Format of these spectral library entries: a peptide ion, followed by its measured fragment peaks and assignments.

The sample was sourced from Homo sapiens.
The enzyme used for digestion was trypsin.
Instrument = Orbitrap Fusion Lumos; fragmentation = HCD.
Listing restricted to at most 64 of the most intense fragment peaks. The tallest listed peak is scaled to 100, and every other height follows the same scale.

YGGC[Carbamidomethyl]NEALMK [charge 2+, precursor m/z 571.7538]
[
84.045 6% (E-H2O immonium)
84.081 11% (K-NH3 immonium)
86.097 36% (L/I immonium)
101.072 9%
110.072 13%
119.051 6%
120.082 11%
125.199 5%
127.051 4%
129.104 13% (y1-H2O)
130.088 10% (y1-NH3)
133.045 8% (C(cam) immonium)
136.077 100% (Y immonium)
138.503 6%
141.103 5%
147.114 17% (y1)
148.077 10%
159.079 6%
169.133 5%
175.121 13%
178.390 57%
193.100 13% (a2)
196.147 5%
197.130 6%
199.110 9%
215.142 6%
217.121 89%
221.095 12% (b2)
225.126 6%
243.101 16%
244.132 22%
246.157 11%
258.111 9%
276.138 6%
278.155 12% (y2)
315.131 6% (NEA internal)
319.185 5%
391.243 10% (y3)
462.282 9% (y4)
514.305 5%
631.326 13%
705.368 14% (y6)
744.412 10%
787.393 7%
902.483 16%
922.418 10% (y8)
979.443 20% (y9)
980.459 14%
]
Match probability: 0.99

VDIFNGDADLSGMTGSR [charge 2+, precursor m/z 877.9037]
[
102.440 3%
113.451 4%
118.197 3%
120.080 12% (F immonium)
129.101 5%
143.084 4%
144.006 3%
161.108 4%
166.358 4%
168.009 4%
173.189 4%
175.119 6% (y1)
178.377 25%
178.396 100%
183.149 8%
184.888 4%
215.103 8% (b2)
228.168 4%
298.116 5%
302.948 5%
319.170 7% (y3)
339.203 19%
410.241 8%
420.212 5%
575.319 7%
695.314 12% (y7)
696.309 6%
702.393 11%
808.400 13% (y8)
994.467 13% (y10)
1166.510 14% (y12)
1263.510 6% (y13-NH3)
1280.562 11% (y13)
1281.588 8%
1323.057 5%
]
Match probability: 0.99

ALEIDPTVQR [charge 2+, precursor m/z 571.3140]
[
84.045 4% (E-H2O immonium)
84.081 5%
86.097 32% (L/I immonium)
101.071 5% (Q immonium)
102.055 7% (E immonium)
110.072 5%
115.056 2%
120.081 5%
129.102 6%
133.043 2%
136.076 6%
143.118 4%
147.114 5%
157.134 44% (a2)
157.148 3%
171.113 4%
175.120 8% (y1)
178.377 6%
178.397 22%
185.129 38% (b2)
197.129 7%
199.180 4%
201.087 2%
201.124 3% (TV internal)
210.026 7%
211.145 3%
213.160 3%
215.140 9% (LE-CO internal)
226.120 3%
227.176 3%
237.596 2%
240.419 2%
243.135 5% (LE internal)
296.126 2%
296.162 3% (b3-H2O)
300.678 8% (y5^2)
303.178 5% (y2)
314.172 16% (b3)
337.148 4%
340.148 3%
402.246 2% (y3)
503.295 3% (y4)
527.027 3%
582.337 3% (y5-H2O)
583.321 4% (y5-NH3)
600.347 100% (y5)
600.458 4%
715.374 24% (y6)
734.378 3%
750.459 2%
814.386 3%
828.455 20% (y7)
939.481 3%
957.497 17% (y8)
]
Match probability: 0.99

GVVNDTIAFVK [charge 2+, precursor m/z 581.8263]
[
84.080 3% (K-NH3 immonium)
86.096 23% (L/I immonium)
95.239 2%
96.886 2%
101.070 3%
102.055 3%
110.071 3%
115.454 2%
120.080 13% (F immonium)
125.470 3%
129.101 31% (a2)
136.075 9%
143.118 3%
147.112 10% (y1)
153.325 3%
156.077 7%
157.097 9% (b2)
157.133 4%
157.982 3%
160.809 3%
167.038 5%
173.128 4%
175.119 5%
178.353 5%
178.390 100%
186.299 3%
193.336 4%
197.128 4%
201.124 4%
215.138 12%
312.165 15%
315.171 4%
393.251 9% (y3)
464.290 8% (y4)
482.749 12%
551.323 5%
662.344 8%
678.430 5% (y6)
793.445 10% (y7)
808.426 6%
907.487 16% (y8)
921.499 7%
1006.559 5% (y9)
]
Match probability: 0.99